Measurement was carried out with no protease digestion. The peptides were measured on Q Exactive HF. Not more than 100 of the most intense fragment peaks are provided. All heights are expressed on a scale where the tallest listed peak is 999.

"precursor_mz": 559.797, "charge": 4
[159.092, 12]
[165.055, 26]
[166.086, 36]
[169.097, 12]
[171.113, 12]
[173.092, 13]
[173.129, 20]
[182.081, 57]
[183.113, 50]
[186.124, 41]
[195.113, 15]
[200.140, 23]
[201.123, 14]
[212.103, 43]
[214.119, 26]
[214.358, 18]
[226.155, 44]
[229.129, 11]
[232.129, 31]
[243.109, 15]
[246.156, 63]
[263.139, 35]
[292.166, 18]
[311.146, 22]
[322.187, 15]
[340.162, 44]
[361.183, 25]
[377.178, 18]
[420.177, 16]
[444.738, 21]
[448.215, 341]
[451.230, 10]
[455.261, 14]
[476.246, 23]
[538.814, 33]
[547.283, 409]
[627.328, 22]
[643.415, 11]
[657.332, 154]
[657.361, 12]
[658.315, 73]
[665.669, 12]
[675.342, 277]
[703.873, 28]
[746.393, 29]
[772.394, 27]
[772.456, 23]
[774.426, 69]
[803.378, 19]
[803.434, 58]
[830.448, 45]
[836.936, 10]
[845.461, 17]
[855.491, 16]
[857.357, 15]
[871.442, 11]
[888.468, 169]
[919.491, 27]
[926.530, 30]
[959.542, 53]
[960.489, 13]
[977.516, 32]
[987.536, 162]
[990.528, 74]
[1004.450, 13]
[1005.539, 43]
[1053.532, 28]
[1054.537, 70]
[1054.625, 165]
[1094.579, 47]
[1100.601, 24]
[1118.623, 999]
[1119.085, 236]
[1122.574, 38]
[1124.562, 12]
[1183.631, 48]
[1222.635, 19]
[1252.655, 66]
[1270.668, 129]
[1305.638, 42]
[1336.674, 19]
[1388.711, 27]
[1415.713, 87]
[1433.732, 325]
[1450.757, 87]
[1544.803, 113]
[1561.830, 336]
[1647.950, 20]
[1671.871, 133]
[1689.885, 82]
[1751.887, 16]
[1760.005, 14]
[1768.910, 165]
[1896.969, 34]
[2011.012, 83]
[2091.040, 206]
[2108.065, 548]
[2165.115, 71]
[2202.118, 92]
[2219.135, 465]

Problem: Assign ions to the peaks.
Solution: y2+ = 246.156 | y3+ = 361.183 | y4+ = 448.215 | y5+ = 547.283 | y6+ = 675.342 | y7+ = 803.434 | y9+ = 1053.532 | y13+ = 1671.871 | y14+ = 1768.910 | y15+ = 1896.969 | y16+ = 2011.012 | y17+ = 2108.065 | y17++ = 1054.537 | b2+ = 226.155 | b9+ = 1183.631 | b10+ = 1270.668 | b11+ = 1433.732 | b12+ = 1561.830 | b13+ = 1689.885 | y2-NH3+ = 229.129 | y6-H2O+ = 657.332 | y6-NH3+ = 658.315 | y12-NH3++ = 746.393 | y14-NH3+ = 1751.887 | y17-NH3+ = 2091.040 | b3-H2O+ = 322.187 | b4-NH3+ = 451.230 | b10-H2O+ = 1252.655 | b10-NH3++ = 627.328 | b11-H2O+ = 1415.713 | b12-NH3+ = 1544.803 | b13-NH3++ = 836.936 | LS-CO internal = 173.129 | LS-H2O internal = 183.113 | LS internal = 201.123 | PN internal = 212.103 | NQ internal = 243.109 | YK internal = 292.166 | PNQ internal = 340.162 | W immonium = 159.092

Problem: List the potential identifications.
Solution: KPNQPYRWLSYKQVSDRA
Chance of being right: 0.99

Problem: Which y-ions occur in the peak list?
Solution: y2, y3, y4, y5, y6, y7, y9, y13, y14, y15, y16 and y17.

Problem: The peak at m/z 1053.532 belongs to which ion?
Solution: m/z 1053.532 represents y9+, namely the last 9 residues (SYKQVSDRA), charge 1+.